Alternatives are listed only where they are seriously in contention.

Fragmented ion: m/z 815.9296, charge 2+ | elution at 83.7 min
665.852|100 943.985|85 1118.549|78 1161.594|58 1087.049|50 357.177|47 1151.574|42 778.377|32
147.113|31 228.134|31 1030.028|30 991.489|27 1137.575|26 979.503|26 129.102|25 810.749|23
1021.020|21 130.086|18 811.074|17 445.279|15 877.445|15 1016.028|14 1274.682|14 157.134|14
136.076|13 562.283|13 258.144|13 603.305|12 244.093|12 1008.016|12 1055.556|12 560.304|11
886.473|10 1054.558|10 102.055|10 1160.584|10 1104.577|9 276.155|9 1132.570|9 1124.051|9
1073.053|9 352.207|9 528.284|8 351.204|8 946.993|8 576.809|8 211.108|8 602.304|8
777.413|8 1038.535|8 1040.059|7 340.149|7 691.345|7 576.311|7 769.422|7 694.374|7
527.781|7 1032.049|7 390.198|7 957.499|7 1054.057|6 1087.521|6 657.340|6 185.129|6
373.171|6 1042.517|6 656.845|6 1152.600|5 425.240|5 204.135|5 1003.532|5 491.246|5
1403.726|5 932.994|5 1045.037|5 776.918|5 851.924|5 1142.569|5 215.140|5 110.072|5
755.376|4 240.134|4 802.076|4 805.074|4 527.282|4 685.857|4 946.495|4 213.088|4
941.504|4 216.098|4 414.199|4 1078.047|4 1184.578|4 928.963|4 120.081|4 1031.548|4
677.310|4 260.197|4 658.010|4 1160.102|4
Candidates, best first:
#1 LNEIGLNVSMDGQLK, 99%
PTMs: none; Chemical formula: C69H119N19O24S; Precursor error: +3.1 ppm; Observed mass: 1629.845 Da; Stretches of unproven order: L1-N2, G12-Q13
Fragment annotation: imm(E) = 102.055 | y1-18 = 129.102 | y1-17 = 130.086 | y1 = 147.113 | b2-17 = 211.108 | b2 = 228.134 | y2 = 260.197 | b3-17 = 340.149 | b3 = 357.177 | int NEIG = 414.199 | y4 = 445.279 | b5 = 527.282 | y5 = 560.304 | y6 = 691.345 | y7 = 778.377 | y8 = 877.445 | y9 = 991.489 | y10 = 1104.577 | y11 = 1161.594 | y12 = 1274.682 | y13 = 1403.726
Likely also present: ALYEQEIRDLRLAAEDATNEK, charge 3, m/z 816.75; its peaks: b2 = 185.129 | y2 = 276.155 | y3 = 390.198 | y4 = 491.246 | y5 = 562.283 | y6 = 677.310 | b9 = 1118.549

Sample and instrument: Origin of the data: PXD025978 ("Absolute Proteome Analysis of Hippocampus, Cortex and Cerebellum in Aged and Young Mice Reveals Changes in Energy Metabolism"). Species: Mus musculus. Recorded for this sample: strain: C57BL/10J; extract: SDS lysate, MED FASP LysC and trypsin digest. Proteolytic enzyme: trypsin. Acquisition: HCD on Q Exactive HF.